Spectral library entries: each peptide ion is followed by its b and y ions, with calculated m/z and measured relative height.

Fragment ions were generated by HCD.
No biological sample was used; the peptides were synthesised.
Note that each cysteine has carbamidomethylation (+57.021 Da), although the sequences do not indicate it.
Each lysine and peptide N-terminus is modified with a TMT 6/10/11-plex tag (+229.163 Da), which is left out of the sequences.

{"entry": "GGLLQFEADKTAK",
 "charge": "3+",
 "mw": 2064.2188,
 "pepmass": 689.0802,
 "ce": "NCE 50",
 "peakList": [[1160.615, 6, "b9"], [1045.588, 3, "b8"], [974.551, 8, "b7"], [905.618, 2, "y4"], [845.508, 8, "b6"], [698.440, 37, "b5"], [570.381, 48, "b4"], [548.361, 19, "y3"], [546.345, 1, "y6++"], [457.297, 100, "b3"], [453.313, 5, "y4++"], [447.313, 20, "y2"], [376.276, 28, "y1"], [344.213, 77, "b2"], [287.192, 23, "b1"]]}

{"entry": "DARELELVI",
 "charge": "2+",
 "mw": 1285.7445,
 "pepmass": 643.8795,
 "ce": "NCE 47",
 "peakList": [[1056.589, 3, "b7"], [943.505, 26, "b6"], [942.562, 22, "y8"], [814.462, 3, "b5"], [701.378, 3, "b4"], [572.335, 9, "b3"], [528.798, 11, "b7++"], [472.256, 100, "b6++"], [416.234, 14, "b2"], [407.735, 18, "b5++"], [351.193, 33, "b4++"], [345.197, 40, "b1"], [231.170, 10, "y2"], [132.102, 10, "y1"]]}

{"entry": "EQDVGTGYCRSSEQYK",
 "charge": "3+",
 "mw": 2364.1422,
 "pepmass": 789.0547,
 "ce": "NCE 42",
 "peakList": [[1079.521, 7, "b8"], [1003.976, 5, "y15++"], [995.444, 6, "b15++"], [970.504, 12, "y6"], [916.457, 18, "b7"], [913.912, 5, "b14++"], [883.472, 13, "y5"], [882.433, 23, "y13++"], [859.436, 10, "b6"], [849.883, 5, "b13++"], [832.899, 9, "y12++"], [796.440, 7, "y4"], [758.388, 15, "b5"], [701.367, 23, "b4"], [698.330, 4, "b10++"], [667.398, 18, "y3"], [602.298, 100, "b3"], [539.339, 28, "y2"], [487.271, 17, "b2"], [376.276, 40, "y1"], [359.213, 39, "b1"]]}

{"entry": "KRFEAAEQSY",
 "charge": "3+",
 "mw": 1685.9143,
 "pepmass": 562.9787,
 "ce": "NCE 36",
 "peakList": [[1290.757, 5, "b7"], [753.427, 6, "b9++"], [709.911, 45, "b8++"], [645.882, 100, "b7++"], [581.361, 29, "b6++"], [545.842, 12, "b5++"], [510.324, 13, "b4++"], [372.268, 2, "b2++"], [269.113, 19, "y2"], [182.081, 37, "y1"]]}

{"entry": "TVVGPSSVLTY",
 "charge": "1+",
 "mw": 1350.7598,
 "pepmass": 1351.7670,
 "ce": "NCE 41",
 "peakList": [[956.561, 2, "b8"], [857.493, 10, "b7"], [770.461, 9, "b6"], [683.429, 2, "b5"], [586.376, 26, "b4"], [529.355, 42, "b3"], [430.286, 94, "b2"], [331.218, 100, "b1"], [283.129, 2, "y2"], [182.081, 1, "y1"]]}

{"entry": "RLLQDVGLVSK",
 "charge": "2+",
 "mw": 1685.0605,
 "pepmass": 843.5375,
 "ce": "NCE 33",
 "peakList": [[1310.799, 5, "b10"], [1300.804, 10, "y10"], [1223.767, 7, "b9"], [1124.699, 6, "b8"], [954.593, 4, "b6"], [946.577, 8, "y7"], [855.525, 100, "b5"], [831.550, 90, "y6"], [740.498, 7, "b4"], [732.482, 18, "y5"], [612.387, 3, "b9++"], [562.853, 5, "b8++"], [562.376, 14, "y3"], [506.311, 4, "b7++"], [463.308, 38, "y2"], [386.271, 22, "b1"], [376.276, 41, "y1"]]}